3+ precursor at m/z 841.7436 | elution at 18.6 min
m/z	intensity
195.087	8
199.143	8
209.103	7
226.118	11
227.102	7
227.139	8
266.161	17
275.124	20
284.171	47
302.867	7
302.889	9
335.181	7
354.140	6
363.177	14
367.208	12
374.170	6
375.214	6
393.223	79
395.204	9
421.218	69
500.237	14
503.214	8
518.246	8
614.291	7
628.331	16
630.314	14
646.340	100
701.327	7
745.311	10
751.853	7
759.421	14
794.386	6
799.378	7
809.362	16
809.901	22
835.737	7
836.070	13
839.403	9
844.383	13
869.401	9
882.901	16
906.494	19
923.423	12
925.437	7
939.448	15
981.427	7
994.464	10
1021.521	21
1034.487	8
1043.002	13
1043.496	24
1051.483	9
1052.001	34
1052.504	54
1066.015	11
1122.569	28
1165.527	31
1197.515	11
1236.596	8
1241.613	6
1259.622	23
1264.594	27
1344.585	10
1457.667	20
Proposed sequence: [+26.0157]-LSGHPEFEAGNVHTDFIPQHHK
Est. probability: 0.80
Measured neutral mass: 2522.209 Da
Peaks accounted for:
| m/z | ion |
|---|---|
| 195.087 | int(GH) |
| 199.143 | a2 |
| 226.118 | int(PQ) |
| 227.102 | int(PE) |
| 227.139 | b2 |
| 266.161 | y2-H2O |
| 275.124 | int(HH) |
| 284.171 | y2 |
| 354.140 | int(HTD) |
| 363.177 | int(PQH) |
| 374.170 | int(PEF) |
| 393.223 | a4 |
| 421.218 | b4 |
| 500.237 | int(PQHH) |
| 503.214 | int(PEFE) |
| 630.314 | y10^2 |
| 646.340 | y5 |
| 701.327 | b13^2 |
| 751.853 | b14^2 |
| 759.421 | y6 |
| 794.386 | b7 |
| 809.362 | b15^2 |
| 835.737 | precursor-H2O^3 |
| 836.070 | precursor-NH3^3 |
| 882.901 | b16^2 |
| 906.494 | y7 |
| 923.423 | b8 |
| 939.448 | b17^2 |
| 994.464 | b9 |
| 1021.521 | y8 |
| 1043.002 | b19-H2O^2 |
| 1043.496 | b19-NH3^2 |
| 1051.483 | b10 |
| 1052.001 | b19^2 |
| 1052.504 | b19^2 13C |
| 1122.569 | y9 |
| 1165.527 | b11 |
| 1236.596 | a12 |
| 1241.613 | y10-H2O |
| 1259.622 | y10 |
| 1264.594 | b12 |

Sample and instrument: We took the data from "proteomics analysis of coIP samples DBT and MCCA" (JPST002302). The sample is from Mus musculus. Sample conditions: genotype: wild type; treatment: anti-MCCA antibody pull-down. Peptides were generated by digestion with trypsin. Spectra were acquired by HCD fragmentation; the instrument was Q Exactive.